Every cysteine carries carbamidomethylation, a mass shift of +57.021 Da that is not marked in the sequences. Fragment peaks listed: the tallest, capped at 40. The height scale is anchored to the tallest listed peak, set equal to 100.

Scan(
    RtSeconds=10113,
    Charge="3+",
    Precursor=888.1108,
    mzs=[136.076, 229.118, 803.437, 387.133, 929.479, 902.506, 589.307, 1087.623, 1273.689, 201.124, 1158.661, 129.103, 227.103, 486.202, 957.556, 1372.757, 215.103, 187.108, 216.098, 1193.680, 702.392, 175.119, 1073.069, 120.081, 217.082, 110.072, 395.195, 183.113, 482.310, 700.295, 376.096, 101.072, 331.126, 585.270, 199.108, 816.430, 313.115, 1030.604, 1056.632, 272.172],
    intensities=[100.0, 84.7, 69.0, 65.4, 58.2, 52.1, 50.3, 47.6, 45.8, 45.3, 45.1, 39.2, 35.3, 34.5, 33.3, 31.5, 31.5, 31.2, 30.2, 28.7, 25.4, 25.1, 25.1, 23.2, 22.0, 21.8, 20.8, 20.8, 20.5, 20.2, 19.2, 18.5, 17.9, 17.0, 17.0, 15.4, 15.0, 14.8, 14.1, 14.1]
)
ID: IDVDTNFPECVVDAGKVTLGTQQR
How sure: 0.99
Calculated monoisotopic mass: 2661.3068 Da; Taxon: Homo sapiens; Neutral mass: 2661.311 Da
Identified fragments: 101.072 -> imm(Q), 120.081 -> imm(F), 175.119 -> y1+, 187.108 -> internal-DV-CO, 199.108 -> internal-PE-CO, 201.124 -> a2+, 215.103 -> internal-DV, 216.098 -> internal-TN, 217.082 -> internal-DT, 227.103 -> internal-PE, 229.118 -> b2+, 313.115 -> internal-DTN-H2O, 331.126 -> internal-DTN, 387.133 -> internal-PEC, 486.202 -> internal-PECV, 585.270 -> internal-PECVV, 589.307 -> y5+, 700.295 -> internal-PECVVD, 702.392 -> y6+, 803.437 -> y7+, 816.430 -> y15++, 902.506 -> y8+, 929.479 -> y17++, 1030.604 -> y9+, 1087.623 -> y10+, 1158.661 -> y11+, 1273.689 -> y12+, 1372.757 -> y13+

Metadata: The sample is from Homo sapiens. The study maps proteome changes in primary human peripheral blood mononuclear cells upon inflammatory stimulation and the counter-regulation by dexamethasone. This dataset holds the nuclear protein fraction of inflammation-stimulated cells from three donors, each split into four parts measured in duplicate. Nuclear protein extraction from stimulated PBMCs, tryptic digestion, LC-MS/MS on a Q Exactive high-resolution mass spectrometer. Recorded for this sample: material: peripheral blood mononuclear cells; treatment: inflammatory stimulation; extract: nuclear proteins; method: Q Exactive LC-MS/MS. Digestion protease: trypsin. The data were collected using HCD fragmentation.